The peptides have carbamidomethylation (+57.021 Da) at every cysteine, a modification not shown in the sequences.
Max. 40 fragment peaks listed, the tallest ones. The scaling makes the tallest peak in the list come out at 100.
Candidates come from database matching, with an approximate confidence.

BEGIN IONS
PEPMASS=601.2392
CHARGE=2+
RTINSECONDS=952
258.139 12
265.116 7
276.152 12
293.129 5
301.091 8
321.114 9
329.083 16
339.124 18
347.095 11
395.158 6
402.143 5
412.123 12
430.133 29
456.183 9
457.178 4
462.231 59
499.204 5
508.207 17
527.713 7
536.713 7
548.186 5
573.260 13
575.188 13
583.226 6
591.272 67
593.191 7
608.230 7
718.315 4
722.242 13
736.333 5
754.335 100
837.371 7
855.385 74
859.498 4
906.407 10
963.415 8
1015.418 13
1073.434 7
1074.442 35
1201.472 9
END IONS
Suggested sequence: EGCTYEWEK [confident]
Modified residues: only the fixed ones; Monoisotopic mass: 1200.4757 Da; Precursor mass error: -9.9 ppm; Share of listed intensity explained: 74%; Neutral mass: 1200.464 Da; Residues the ladder does not order: E8-K9
Marked peaks:
- 754.335: y5
- 855.385: y6
- 591.272: y4
- 462.231: y3
- 430.133: b4-18
- 508.207: y7^2+
- 329.083: b3-18
- 722.242: b6-18
- 1015.418: y7
- 573.260: y4-18
- 276.152: y2
- 258.139: y2-18
- 347.095: b3
- 1201.472: parent
- 536.713: y8^2+
- 527.713: y8-18^2+
- 593.191: b5-18
- 608.230: internal-YEWE
- 837.371: y6-18
- 265.116: internal-TY
- 736.333: y5-18
- 499.204: y7-18^2+

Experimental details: Cleaved with trypsin.